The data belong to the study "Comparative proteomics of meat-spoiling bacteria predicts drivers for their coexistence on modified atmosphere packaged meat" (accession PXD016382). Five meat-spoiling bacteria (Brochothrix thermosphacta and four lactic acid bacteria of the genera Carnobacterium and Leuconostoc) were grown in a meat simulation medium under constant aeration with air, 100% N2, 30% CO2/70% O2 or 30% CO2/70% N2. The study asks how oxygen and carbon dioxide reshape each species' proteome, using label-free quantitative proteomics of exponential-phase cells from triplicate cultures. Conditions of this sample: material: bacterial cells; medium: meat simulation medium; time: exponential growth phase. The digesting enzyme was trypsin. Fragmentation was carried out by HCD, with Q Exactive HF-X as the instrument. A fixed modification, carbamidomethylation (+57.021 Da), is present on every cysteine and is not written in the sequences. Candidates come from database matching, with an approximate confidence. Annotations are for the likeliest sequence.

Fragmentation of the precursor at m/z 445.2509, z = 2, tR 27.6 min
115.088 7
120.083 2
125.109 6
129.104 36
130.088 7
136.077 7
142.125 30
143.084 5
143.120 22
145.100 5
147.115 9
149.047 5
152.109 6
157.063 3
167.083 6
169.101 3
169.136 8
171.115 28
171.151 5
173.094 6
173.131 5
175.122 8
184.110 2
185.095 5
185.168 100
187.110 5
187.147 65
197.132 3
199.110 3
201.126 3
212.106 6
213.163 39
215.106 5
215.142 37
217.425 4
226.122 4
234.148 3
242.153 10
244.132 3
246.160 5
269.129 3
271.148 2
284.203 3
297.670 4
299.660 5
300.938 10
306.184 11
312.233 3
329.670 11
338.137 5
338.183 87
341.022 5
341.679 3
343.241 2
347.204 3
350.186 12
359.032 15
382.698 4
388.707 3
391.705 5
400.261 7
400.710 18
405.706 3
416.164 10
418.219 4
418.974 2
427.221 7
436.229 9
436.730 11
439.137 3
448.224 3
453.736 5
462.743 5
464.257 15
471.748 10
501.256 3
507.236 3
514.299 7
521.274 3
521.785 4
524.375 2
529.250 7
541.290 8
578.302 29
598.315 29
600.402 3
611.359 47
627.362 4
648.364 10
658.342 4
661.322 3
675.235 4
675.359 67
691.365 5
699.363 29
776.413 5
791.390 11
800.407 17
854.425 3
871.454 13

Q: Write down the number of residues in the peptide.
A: It contains 8 residues.

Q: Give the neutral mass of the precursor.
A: Subtract 1.00728 from the m/z and multiply the result by 2: 888.487 Da.

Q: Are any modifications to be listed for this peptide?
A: Yes. Reportable: oxidation on M6.

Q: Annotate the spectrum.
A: 147.115: y_1 +K; 464.257: y_4 +GM[+15.9949]I; 578.302: y_5 +N; 675.359: y_6 +P; 338.183: y_6^2; 776.413: y_7 +T; 388.707: y_7^2; 215.142: b_2 +IT; 129.104: y_1-18; 130.088: y_1-17; 343.241: y_3-64; 400.261: y_4-64; 611.359: y_6-64; 306.184: y_6-64^2; 329.670: y_6-17^2; 197.132: b_2-18; 187.147: a_2; 284.203: a_3; 269.129: internal PNG; 416.164: internal PNGM[+15.9949]; 529.250: internal PNGM[+15.9949]I

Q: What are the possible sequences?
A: ITPNGM[+15.9949]IK 98%

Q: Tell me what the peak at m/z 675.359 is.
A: Ion: y_6. m/z: 675.359. Corresponds to the last 6 residues (PNGMIK), charge 1+.

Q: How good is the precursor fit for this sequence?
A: Theoretical m/z = 445.2442, thus error = +15.0 ppm.